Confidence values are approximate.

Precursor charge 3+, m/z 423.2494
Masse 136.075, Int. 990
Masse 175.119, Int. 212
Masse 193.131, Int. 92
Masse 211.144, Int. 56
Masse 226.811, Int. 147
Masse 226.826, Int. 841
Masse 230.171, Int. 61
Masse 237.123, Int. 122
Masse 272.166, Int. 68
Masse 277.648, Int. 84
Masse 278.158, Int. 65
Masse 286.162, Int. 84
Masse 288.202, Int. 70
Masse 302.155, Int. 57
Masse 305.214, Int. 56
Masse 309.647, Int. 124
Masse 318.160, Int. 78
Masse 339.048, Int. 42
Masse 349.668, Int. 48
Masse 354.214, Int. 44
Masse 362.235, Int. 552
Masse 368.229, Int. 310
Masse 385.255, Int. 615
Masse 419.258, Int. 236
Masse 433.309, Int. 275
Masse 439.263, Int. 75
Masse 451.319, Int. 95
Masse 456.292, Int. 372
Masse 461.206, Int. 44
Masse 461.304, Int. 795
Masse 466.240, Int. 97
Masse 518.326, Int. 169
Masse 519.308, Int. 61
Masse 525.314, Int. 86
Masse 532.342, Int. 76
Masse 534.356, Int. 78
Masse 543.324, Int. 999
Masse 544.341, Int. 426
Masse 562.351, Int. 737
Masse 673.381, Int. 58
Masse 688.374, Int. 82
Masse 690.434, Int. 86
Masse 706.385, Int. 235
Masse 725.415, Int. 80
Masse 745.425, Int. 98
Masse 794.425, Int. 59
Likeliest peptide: [+304.2071]-GVTYSAPLR
P(correct): 0.99
Mods: a TMTpro tag on the N-terminus; Chemical formula: C51[13C]7H95N13[15N]2O16; Calculated monoisotopic mass: 1266.7257 Da; Precursor error: +0.5 ppm; Explained intensity: 72%; Bond coverage: 8 of 8; Residues the ladder does not order: none
Ion assignments: 175.119 = y(1), 288.202 = y(2), 385.255 = y(3), 193.131 = y(3)²⁺, 456.292 = y(4), 543.324 = y(5), 272.166 = y(5)²⁺, 706.385 = y(6), 362.235 = b(1), 461.304 = b(2), 562.351 = b(3), 725.415 = b(4), 368.229 = y(3)-NH3, 439.263 = y(4)-NH3, 525.314 = y(5)-H2O, 688.374 = y(6)-H2O, 544.341 = b(3)-H2O, 433.309 = a(2), 534.356 = a(3), 211.144 = internal PL, 136.075 = immonium Y, 305.214 = tag ion

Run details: Digestion protease: trypsin. Instrument = Orbitrap Fusion Lumos.